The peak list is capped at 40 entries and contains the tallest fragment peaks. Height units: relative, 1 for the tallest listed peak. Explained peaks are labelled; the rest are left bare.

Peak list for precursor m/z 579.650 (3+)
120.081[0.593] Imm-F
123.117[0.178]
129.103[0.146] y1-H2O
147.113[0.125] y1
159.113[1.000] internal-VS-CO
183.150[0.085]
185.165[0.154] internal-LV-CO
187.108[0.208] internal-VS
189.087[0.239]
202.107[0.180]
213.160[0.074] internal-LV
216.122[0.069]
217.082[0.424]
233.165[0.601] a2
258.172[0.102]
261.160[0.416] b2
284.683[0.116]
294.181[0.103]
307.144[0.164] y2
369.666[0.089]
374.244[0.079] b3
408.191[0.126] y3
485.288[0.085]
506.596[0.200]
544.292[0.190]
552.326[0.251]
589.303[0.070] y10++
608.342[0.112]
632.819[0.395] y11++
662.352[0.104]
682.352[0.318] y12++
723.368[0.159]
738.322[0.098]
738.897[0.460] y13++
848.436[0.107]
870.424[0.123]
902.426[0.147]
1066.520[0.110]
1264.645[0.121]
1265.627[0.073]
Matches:
1) FLLVSAGD(+57.02)RVTITC(+57.02)K, 65%

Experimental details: Origin (species): Mus musculus. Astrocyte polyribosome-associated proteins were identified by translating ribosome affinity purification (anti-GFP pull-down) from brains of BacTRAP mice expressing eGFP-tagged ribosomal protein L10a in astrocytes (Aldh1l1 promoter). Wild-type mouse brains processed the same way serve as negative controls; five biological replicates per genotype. Peptides were produced with trypsin as the protease. Instrument = Q Exactive HF; fragmentation = HCD.